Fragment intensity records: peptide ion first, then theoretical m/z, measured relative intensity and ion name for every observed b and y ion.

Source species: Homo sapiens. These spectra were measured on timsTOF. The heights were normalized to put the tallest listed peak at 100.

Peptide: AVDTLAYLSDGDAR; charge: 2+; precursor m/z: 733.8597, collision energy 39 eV
286.140	12	b3+
387.187	43	b4+
418.204	44	y4+
500.271	64	b5+
533.231	49	y5+
571.309	40	b6+
620.263	68	y6+
733.348	60	y7+
734.372	47	b7+
896.411	67	y8+
967.448	100	y9+
1080.532	28	y10+
1181.580	31	y11+

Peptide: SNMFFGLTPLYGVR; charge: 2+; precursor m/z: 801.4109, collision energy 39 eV
333.123	55	b3+
480.191	39	b4+
494.272	81	y4+
627.260	33	b5+
684.281	33	b6+
704.409	87	y6+
805.457	100	y7+
918.541	52	y8+
975.562	57	y9+
1108.550	45	b10+
1122.631	77	y10+
1269.699	47	y11+

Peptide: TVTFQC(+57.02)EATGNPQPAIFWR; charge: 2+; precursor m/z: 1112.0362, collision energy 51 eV
361.198	65	y2+
508.267	100	y3+
577.298	57	b5+
621.351	18	y4+
692.388	54	y5+
737.329	25	b6+
789.441	39	y6+
937.408	79	b8+
1014.552	42	y8+
1095.478	43	b10+
1128.595	32	y9+
1185.616	51	y10+
1209.521	29	b11+
1286.664	22	y11+

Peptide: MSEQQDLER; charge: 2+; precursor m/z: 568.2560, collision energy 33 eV
219.080	49	b2+
304.162	20	y2+
348.122	35	b3+
417.246	29	y3+
476.181	29	b4+
532.273	13	y4+
604.240	6	b5+
660.331	73	y5+
788.390	49	y6+
917.432	70	y7+
1004.464	100	y8+

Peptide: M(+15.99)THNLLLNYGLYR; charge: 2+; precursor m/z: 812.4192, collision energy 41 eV
386.149	31	b3+
500.192	39	b4+
508.288	30	y4+
613.276	76	b5+
671.351	49	y5+
726.360	100	b6+
785.394	74	y6+
839.444	89	b7+
898.478	27	y7+
953.487	34	b8+
1011.562	72	y8+
1124.646	65	y9+
1173.572	57	b10+
1238.689	56	y10+